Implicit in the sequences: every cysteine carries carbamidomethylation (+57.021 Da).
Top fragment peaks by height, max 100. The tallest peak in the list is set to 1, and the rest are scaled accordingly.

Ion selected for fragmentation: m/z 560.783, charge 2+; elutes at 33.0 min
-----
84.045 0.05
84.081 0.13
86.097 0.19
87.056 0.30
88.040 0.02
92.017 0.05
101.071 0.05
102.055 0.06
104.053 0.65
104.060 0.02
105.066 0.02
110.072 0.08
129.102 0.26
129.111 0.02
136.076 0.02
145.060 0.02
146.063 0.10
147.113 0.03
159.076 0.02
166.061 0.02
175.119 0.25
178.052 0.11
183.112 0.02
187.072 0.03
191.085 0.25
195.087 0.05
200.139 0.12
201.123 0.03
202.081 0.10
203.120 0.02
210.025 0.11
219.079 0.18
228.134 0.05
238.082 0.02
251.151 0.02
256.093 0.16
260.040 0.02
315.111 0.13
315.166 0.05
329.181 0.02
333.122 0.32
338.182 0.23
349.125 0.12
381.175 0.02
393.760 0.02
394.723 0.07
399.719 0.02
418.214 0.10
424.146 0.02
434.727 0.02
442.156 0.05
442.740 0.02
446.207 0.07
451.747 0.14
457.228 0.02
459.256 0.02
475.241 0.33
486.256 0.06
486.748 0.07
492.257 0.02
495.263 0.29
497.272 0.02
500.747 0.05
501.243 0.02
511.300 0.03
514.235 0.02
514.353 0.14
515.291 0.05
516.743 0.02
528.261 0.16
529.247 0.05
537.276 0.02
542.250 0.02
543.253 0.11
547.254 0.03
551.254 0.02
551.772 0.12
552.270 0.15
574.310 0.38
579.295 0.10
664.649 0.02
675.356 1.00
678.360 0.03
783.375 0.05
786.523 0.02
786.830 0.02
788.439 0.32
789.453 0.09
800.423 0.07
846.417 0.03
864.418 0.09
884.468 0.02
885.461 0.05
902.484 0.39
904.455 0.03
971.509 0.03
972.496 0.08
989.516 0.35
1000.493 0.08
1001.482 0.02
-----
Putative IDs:
#1 MSNLTVHYR	99%
PTMs: none; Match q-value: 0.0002; Protein's organism: Homo sapiens; Order not shown by the fragments: none
Explained peaks: 175.119 y1; 338.182 y2; 475.241 y3; 574.310 y4; 675.356 y5; 788.439 y6; 394.723 y6²⁺; 902.484 y7; 451.747 y7²⁺; 989.516 y8; 495.263 y8²⁺; 219.079 b2; 333.122 b3; 446.207 b4; 547.254 b5; 783.375 b7; 457.228 y3-H2O; 884.468 y7-H2O; 885.461 y7-NH3; 442.740 y7-H2O²⁺; 971.509 y8-H2O; 972.496 y8-NH3; 486.256 y8-H2O²⁺; 486.748 y8-NH3²⁺; 315.111 b3-H2O; 529.247 b5-H2O; 191.085 a2; 418.214 a4; 551.772 p-H2O²⁺; 552.270 p-NH3²⁺; 183.112 int. TV-H2O; 200.139 int. NL-CO; 201.123 int. TV; 202.081 int. SN; 228.134 int. NL; 315.166 int. SNL; 329.181 int. NLT; 501.243 int. TVHY; 86.097 imm L/I; 87.056 imm N; 104.053 imm M; 110.072 imm H; 136.076 imm Y

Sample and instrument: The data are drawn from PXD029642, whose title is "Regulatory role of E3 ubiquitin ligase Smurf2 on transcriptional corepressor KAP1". The sample was obtained from Homo sapiens. Protease used: trypsin. These are HCD spectra acquired on Q Exactive.